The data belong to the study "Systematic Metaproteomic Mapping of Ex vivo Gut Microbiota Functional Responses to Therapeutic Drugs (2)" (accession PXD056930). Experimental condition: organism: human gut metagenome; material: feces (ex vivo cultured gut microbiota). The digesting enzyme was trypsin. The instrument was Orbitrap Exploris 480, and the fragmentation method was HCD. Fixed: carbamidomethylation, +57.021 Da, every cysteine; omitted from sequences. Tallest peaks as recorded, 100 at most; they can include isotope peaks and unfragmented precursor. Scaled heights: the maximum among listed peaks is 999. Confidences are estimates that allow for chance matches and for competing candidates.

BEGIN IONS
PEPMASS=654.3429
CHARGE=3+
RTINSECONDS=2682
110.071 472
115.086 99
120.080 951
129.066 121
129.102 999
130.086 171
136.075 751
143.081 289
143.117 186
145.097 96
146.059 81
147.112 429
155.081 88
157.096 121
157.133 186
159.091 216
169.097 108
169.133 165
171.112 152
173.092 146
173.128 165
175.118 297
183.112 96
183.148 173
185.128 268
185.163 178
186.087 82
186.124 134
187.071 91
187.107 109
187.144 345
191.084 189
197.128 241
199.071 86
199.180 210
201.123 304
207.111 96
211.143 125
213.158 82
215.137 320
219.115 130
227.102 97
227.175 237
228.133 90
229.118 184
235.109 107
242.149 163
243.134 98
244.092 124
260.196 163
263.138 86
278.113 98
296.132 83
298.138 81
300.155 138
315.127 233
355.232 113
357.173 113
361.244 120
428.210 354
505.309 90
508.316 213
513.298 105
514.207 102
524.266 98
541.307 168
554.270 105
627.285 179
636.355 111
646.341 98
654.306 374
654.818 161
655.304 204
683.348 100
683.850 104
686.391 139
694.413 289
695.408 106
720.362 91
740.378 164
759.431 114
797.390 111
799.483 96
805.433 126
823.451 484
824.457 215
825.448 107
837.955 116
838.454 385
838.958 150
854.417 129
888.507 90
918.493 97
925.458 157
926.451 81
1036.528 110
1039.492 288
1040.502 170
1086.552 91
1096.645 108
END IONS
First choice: SMTGHLLGGAGGVESVFTIK, probability 99%
Calculated mass: 1960.0088 Da
Share of listed intensity explained: 35%
Cleavages seen: 13 of 19
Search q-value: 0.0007
Order not shown by the fragments: S1-H5, S15-V16
Ions assigned:
- imm(H), 110.071
- imm(F), 120.080
- y1-H2O, 129.102
- y1-NH3, 130.086
- y1, 147.112
- int. GGA, 186.087
- a2, 191.084
- int. LGG, 228.133
- y2, 260.196
- int. TGH, 296.132
- y3, 361.244
- y4, 508.316
- b5, 514.207
- b6, 627.285
- y6, 694.413
- b7, 740.378
- b8, 797.390
- y7-H2O, 805.433
- y7, 823.451
- y7 M+1, 824.457
- b9, 854.417
- b10, 925.458
- b12, 1039.492
- b12 M+1, 1040.502